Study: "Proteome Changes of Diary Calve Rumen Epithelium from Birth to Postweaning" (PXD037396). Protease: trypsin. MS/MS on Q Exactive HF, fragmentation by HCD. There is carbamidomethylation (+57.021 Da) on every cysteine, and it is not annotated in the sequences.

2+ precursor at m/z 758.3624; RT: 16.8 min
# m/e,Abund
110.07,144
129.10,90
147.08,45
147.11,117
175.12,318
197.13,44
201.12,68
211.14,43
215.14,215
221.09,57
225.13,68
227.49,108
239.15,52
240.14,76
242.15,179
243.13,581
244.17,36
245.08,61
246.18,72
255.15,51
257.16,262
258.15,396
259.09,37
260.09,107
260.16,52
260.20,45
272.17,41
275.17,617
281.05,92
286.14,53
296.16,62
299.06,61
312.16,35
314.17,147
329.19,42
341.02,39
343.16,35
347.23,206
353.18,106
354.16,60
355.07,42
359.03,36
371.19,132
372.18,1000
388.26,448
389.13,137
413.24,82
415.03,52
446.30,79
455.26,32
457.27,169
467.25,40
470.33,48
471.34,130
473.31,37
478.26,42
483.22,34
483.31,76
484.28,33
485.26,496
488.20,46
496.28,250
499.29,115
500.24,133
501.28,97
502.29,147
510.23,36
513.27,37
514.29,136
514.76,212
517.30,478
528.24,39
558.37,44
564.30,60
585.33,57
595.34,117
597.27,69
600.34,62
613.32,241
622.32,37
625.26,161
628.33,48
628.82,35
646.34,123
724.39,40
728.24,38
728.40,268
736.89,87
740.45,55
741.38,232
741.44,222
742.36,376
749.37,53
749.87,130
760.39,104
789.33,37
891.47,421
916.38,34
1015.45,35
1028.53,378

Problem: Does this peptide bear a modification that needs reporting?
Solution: The answer is no.

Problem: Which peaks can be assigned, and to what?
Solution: 175.12 y1 +R, 329.19 y3 +GP, 501.28 y5 +TA, 600.34 y6 +V, 728.40 y7 +Q, 891.47 y8 +Y, 1028.53 y9 +H, 514.76 y9 2+, 564.30 y10 2+ +V, 628.82 y11 2+ +E, 260.09 b3 +SGD, 389.13 b4 +E, 488.20 b5 +V, 625.26 b6 +H, 916.38 b8 +YQ, 1015.45 b9 +V, 255.15 y2-NH3, 312.16 y3-NH3, 749.37 prec-H2O 2+, 110.07 immonium H

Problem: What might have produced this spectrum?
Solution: SGDEVHYQVTAGPR
Reliability: secure, 99%
Competing matches: n/a

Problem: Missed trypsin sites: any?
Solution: Zero.

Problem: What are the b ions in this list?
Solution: b3, b4, b5, b6, b8 and b9.